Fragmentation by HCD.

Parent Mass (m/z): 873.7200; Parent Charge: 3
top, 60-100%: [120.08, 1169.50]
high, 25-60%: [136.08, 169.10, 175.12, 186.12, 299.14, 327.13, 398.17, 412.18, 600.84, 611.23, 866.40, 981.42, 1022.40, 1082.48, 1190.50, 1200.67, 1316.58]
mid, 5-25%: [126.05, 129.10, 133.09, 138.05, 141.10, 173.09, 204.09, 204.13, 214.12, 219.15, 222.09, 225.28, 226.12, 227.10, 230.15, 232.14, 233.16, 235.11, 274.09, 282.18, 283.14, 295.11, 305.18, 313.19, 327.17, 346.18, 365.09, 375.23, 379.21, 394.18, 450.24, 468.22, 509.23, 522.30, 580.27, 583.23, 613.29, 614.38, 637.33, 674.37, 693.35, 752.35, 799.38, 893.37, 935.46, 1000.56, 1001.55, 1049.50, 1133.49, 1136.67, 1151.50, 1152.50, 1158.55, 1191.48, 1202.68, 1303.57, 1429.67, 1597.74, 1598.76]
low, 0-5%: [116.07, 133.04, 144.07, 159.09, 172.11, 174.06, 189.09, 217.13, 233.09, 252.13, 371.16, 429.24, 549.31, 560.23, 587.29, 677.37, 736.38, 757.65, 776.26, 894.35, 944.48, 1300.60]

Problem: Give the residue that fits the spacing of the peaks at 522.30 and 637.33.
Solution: Spacing 115.03 -> aspartate (D), residue mass 115.03.

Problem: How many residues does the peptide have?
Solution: It contains 23 residues.

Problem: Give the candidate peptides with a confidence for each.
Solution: VFM(ox)GC(cam)PGQEPALFSTDNDDFTVR - 99%

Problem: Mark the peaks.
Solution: 120.08 (imm F), 133.04 (imm C(cam)), 175.12 (y1), 219.15 (a2), 282.18 (internal PAL), 283.14 (internal PGQ), 365.09 (internal M(ox)GC(cam)), 375.23 (y3), 394.18 (b3), 412.18 (internal PGQE), 429.24 (internal PALF), 509.23 (internal PGQEP), 522.30 (y4), 580.27 (internal PGQEPA), 583.23 (a5), 611.23 (b5), 637.33 (y5), 752.35 (y6), 799.38 (y14(2+)), 866.40 (y7), 893.37 (b8), 981.42 (y8), 1022.40 (b9), 1082.48 (y9), 1151.50 (y10-18), 1152.50 (y10-17), 1169.50 (y10), 1190.50 (b11), 1303.57 (b12), 1316.58 (y11), 1429.67 (y12), 1597.74 (y14)

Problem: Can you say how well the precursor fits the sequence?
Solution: The mass error is -1.4 ppm, as the calculated m/z is 873.7212.

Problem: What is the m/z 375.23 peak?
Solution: The peak at m/z 375.23 comes from y3, that is, the last 3 residues (TVR), charge 1+.